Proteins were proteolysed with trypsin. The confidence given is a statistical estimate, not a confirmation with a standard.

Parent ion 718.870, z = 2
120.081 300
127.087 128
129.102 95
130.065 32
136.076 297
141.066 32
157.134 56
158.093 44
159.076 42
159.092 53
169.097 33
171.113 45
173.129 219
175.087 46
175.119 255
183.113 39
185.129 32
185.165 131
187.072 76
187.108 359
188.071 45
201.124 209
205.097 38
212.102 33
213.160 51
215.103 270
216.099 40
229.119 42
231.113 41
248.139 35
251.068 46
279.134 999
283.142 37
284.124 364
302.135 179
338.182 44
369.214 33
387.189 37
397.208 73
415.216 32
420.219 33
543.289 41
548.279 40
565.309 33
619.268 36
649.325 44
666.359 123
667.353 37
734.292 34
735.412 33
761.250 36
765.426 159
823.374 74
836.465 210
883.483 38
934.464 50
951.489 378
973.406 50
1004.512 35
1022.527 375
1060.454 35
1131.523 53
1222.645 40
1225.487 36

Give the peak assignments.
175.119 is y1 +R, 338.182 is y2 +Y, 565.309 is y4 +NL, 666.359 is y5 +T, 765.426 is y6 +V, 836.465 is y7 +A, 951.489 is y8 +N[Deamidated], 1022.527 is y9 +A, 1222.645 is y11 +SL, 215.103 is b2 +DV, 302.135 is b3 +S, 415.216 is b4 +L, 158.093 is y1-NH3, 548.279 is y4-NH3, 649.325 is y5-NH3, 934.464 is y8-NH3, 1004.512 is y9-H2O, 284.124 is b3-H2O, 397.208 is b4-H2O, 187.108 is a2, 157.134 is LA-CO internal, 159.076 is AN[Deamidated]-CO internal, 171.113 is AV internal, 173.129 is SL-CO internal, 183.113 is SL-H2O internal, 185.129 is LA internal, 187.072 is AN[Deamidated] internal, 201.124 is SL internal, 216.099 is TN internal, 387.189 is SLAN[Deamidated] internal, 136.076 is imm(Y)

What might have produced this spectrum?
DVSLAN[Deamidated]AVTNLYR - confident

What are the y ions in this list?
y1, y2, y4, y5, y6, y7, y8, y9 and y11.

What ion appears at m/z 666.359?
The signal at m/z 666.359 corresponds to y5, namely the last 5 residues (TNLYR), charge 1+.